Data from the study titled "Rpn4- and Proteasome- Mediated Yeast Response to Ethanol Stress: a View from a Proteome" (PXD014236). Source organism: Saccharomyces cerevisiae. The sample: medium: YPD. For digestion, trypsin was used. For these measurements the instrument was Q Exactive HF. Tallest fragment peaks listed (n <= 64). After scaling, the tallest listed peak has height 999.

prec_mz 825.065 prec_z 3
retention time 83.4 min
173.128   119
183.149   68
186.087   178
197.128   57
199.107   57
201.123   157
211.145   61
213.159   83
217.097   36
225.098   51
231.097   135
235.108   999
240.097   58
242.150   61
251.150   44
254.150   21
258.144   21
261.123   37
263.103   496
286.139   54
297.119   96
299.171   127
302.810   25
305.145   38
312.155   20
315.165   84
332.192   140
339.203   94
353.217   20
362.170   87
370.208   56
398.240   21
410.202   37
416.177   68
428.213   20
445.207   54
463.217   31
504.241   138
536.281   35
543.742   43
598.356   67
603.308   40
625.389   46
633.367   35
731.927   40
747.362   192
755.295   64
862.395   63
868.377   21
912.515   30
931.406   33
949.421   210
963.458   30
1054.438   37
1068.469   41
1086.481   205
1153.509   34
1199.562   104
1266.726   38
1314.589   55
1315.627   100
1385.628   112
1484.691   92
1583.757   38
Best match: DFVTEGQLVVADIHSDGSVGDGQK
Reliability: secure, 99%
Lower-ranked matches: none
PTMs: none
Intensity explained: 76%
Backbone bonds with an ion: 15 of 23
Organism: Saccharomyces cerevisiae
Peak labels: 173.128 [int(VT-28)], 186.087 [int(GQ)], 201.123 [int(VT)], 213.159 [int(LV)], 225.098 [int(HS)], 231.097 [int(TE)], 235.108 [a2], 242.150 [int(QL)], 251.150 [int(IH)], 258.144 [y2-17], 263.103 [b2], 286.139 [int(VAD)], 299.171 [int(GQL)], 315.165 [y3-17], 332.192 [y3], 362.170 [b3], 398.240 [int(GQLV)], 416.177 [int(TEGQ)], 428.213 [int(EGQL)], 445.207 [b4-18], 463.217 [b4], 504.241 [y5], 543.742 [y11^2+], 603.308 [y6], 747.362 [y8], 862.395 [y9], 931.406 [y10-18], 949.421 [y10], 1068.469 [y11-18], 1086.481 [y11], 1199.562 [y12], 1314.589 [y13], 1385.628 [y14], 1484.691 [y15], 1583.757 [y16]